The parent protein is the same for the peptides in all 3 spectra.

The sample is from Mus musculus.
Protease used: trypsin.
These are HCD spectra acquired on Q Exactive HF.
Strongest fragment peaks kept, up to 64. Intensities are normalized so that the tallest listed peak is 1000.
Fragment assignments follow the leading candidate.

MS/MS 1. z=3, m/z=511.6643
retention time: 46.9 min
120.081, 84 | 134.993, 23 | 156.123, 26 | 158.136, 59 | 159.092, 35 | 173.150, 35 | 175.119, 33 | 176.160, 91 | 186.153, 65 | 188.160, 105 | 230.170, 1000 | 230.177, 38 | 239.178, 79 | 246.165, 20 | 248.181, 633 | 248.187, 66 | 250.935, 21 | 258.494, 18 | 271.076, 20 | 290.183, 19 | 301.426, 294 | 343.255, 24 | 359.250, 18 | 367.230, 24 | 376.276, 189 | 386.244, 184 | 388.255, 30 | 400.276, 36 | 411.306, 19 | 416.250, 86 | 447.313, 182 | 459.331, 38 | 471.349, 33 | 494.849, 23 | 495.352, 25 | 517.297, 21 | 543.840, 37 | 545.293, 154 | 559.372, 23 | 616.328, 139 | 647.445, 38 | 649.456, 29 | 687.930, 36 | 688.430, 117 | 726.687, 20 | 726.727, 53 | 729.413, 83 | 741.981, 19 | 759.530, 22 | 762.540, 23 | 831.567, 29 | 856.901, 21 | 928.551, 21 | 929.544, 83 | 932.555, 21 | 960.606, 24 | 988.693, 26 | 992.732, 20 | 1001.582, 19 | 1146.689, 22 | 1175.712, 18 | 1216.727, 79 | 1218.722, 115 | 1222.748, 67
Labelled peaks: 376.28 is y1, 447.31 is y2, 459.33 is y4^2+, 988.69 is y5, 494.85 is y5^2+, 559.37 is y6^2+, 416.25 is b1, 545.29 is b2, 616.33 is b3, 729.41 is b4, 543.84 is b5^2+, 359.25 is y1-NH3, 388.26 is a1, 517.30 is a2, 159.09 is imm W, 230.17 is whole tag, 495.35 is y5^2+ M+1
Candidate: [TMT6plex]-WEALK[TMT6plex]AK[TMT6plex]
Chance of being right: 0.99

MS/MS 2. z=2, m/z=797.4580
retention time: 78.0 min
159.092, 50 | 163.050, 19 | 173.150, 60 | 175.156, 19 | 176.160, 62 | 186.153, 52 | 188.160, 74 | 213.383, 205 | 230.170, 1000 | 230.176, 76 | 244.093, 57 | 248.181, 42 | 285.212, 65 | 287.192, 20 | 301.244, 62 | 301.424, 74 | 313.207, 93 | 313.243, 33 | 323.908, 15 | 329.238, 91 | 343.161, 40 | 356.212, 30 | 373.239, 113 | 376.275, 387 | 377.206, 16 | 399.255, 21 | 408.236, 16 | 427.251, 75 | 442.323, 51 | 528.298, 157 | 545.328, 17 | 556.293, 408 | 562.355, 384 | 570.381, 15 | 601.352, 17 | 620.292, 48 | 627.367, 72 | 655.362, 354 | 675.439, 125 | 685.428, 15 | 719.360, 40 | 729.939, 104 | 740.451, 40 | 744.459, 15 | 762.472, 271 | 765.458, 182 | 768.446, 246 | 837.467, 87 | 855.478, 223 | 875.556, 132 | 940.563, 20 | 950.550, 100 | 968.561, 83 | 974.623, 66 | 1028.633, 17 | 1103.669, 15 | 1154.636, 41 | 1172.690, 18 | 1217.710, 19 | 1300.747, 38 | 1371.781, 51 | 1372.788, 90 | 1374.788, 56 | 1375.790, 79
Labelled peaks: 376.28 is y1, 562.36 is y2, 675.44 is y3, 762.47 is y4, 875.56 is y5, 974.62 is y6, 1103.67 is y7, 1217.71 is y8, 377.21 is b1, 620.29 is b3, 719.36 is b4, 545.33 is y2-NH3, 744.46 is y4-H2O, 427.25 is b2-CH4SO, 556.29 is b3-CH4SO, 655.36 is b4-CH4SO, 768.45 is b5-CH4SO, 855.48 is b6-CH4SO, 968.56 is b7-CH4SO, 1154.64 is b8-CH4SO, 765.46 is precursor-CH4SO^2+, 343.16 is internal NEV, 159.09 is imm W, 230.17 is whole tag
Candidate: [TMT6plex]-M[Oxidation]NEVISLWK[TMT6plex]
Chance of being right: 0.99

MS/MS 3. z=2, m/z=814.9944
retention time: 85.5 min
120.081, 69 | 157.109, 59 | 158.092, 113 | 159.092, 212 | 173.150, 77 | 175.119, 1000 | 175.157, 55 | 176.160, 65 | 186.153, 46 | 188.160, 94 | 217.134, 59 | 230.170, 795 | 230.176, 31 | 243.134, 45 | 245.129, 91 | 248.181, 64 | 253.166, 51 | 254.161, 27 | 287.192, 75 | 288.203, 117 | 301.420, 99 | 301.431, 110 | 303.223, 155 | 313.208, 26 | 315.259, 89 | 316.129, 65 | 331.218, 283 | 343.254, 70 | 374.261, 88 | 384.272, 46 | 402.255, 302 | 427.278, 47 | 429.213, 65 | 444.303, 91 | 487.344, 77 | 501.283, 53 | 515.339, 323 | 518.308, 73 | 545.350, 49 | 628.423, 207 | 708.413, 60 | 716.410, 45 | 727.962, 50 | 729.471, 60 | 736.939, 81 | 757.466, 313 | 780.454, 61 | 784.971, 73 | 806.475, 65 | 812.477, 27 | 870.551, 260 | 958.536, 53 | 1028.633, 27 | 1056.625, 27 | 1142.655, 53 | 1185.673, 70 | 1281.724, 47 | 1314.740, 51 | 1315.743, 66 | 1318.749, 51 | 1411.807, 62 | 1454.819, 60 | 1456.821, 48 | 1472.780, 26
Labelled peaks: 175.12 is y1, 444.30 is y3, 501.28 is y7^2+, 331.22 is b1, 402.26 is b2, 515.34 is b3, 628.42 is b4, 757.47 is b5, 870.55 is b6, 1056.63 is b7, 1185.67 is b8, 157.11 is y1-H2O, 158.09 is y1-NH3, 313.21 is y2-H2O, 427.28 is y3-NH3, 1281.72 is y10-NH3, 303.22 is a1, 374.26 is a2, 487.34 is a3, 729.47 is a5, 1028.63 is a7, 806.48 is precursor-NH3^2+, 243.13 is internal LE, 316.13 is internal WE, 429.21 is internal ELW, 159.09 is imm W, 230.17 is whole tag
Candidate: [TMT6plex]-TALLELWELRR
Chance of being right: 0.85
Alternatives: other (confidence 0.15)

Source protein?
Spectrin alpha chain, non-erythrocytic 1 (Sptan1, P16546).